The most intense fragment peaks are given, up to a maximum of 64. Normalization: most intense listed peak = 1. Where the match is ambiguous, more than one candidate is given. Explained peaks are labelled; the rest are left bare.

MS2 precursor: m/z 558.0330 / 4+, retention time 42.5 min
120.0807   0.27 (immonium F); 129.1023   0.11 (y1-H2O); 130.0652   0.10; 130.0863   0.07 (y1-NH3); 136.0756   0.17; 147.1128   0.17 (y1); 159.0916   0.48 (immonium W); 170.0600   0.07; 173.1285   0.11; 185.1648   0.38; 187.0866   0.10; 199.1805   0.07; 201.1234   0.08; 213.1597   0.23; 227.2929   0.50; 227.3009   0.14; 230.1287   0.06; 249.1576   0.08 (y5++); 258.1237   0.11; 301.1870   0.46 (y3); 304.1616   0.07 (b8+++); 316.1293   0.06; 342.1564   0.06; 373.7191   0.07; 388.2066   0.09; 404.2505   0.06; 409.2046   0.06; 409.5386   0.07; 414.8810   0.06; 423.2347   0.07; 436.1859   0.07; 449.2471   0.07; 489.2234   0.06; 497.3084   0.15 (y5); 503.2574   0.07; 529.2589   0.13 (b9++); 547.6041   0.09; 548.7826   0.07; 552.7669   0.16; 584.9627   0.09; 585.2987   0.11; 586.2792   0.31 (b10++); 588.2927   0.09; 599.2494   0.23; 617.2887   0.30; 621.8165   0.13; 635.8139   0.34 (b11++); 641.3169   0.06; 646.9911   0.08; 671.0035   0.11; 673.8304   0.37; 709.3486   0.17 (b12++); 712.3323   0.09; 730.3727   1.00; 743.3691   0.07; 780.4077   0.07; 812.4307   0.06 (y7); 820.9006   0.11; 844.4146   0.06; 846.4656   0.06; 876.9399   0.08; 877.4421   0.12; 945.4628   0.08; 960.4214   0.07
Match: LRDVTHSTM(+15.99)NVFWEPVPGK 90%
Calculated mass: 2228.1048 Da; Bond coverage: 8 of 18; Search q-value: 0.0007; From protein: Collagen alpha-1(XII) chain (COL12A1, Q99715); Protein positions: 1574-1592
Probable co-eluting peptide: LHHVSSLAWLDEHTLVTTSHDASVK (5+, m/z 557.49): b3 388.2066, y4 404.2505, y7 743.3691, y8 844.4146, y9 945.4628

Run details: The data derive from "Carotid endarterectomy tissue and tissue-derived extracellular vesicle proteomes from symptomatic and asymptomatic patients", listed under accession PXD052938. Organism(s): Homo sapiens. Carotid endarterectomy specimens from symptomatic and asymptomatic patients were dissected into the maximally diseased plaque zone and adjacent marginal zones. Extracellular vesicles were isolated from each region and profiled by label-free proteomics alongside a subset of intact tissues. The aim is to see how the plaque vesicle proteome differs by symptom status and tissue region. Tissue was pulverised and extracted in RIPA buffer. EVs were isolated by collagenase digestion, size exclusion chromatography and density gradient ultracentrifugation. Digestion used the PreOmics iST kit (Lys-C/trypsin). Label-free LC-MS/MS was run on an Orbitrap Exploris 480. Protein digestion was performed with trypsin. Spectra were acquired by HCD fragmentation; the instrument was Orbitrap Exploris 480.